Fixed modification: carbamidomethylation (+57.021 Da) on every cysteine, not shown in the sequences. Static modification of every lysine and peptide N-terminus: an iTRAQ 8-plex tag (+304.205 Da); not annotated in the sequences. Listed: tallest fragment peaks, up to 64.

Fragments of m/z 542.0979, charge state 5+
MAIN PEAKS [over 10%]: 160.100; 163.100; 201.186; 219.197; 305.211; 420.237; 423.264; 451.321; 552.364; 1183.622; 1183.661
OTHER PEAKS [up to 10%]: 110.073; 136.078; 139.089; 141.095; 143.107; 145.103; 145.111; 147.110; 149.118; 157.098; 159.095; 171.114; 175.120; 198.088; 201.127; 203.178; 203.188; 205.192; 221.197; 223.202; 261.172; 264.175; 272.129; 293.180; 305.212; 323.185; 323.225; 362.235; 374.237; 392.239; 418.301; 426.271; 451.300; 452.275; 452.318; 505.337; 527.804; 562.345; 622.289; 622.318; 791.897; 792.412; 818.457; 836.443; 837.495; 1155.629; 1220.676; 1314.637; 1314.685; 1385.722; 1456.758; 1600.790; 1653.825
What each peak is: 451.32 y(1) +K, 552.36 y(2) +T, 837.50 y(5) +GDI, 420.24 b(1) +D, 622.29 b(3) +SD, 527.80 b(4) 2+ +K, 1183.62 b(5) +E, 1314.69 b(6) +M, 1385.72 b(7) +A, 1456.76 b(8) +A, 1600.79 b(10) +GS, 836.44 b(11) 2+ +A, 791.90 b(10)-H2O 2+, 1653.83 b(11)-H2O, 392.24 a(1), 305.21 tag ion
Proposed peptides:
#1 DSDKEMAAGSAVVGDITK (99%)
Modifications: only the fixed ones | Formula: C94[13C]21H196N29[15N]3O39S | Calculated mass: 2705.4674 Da | Precursor error: -5.3 ppm | Explained intensity: 23% | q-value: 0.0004 | Precursor neutral mass: 2705.453 Da | Stretches of unproven order: S2-D3, G9-S10, G14-I16

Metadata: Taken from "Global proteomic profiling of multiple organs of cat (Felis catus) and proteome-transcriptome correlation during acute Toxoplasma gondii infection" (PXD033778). This one is from Felis catus. Sample details: time: 7 days post-infection. The protease here was trypsin. The measurements were made on TripleTOF 5600.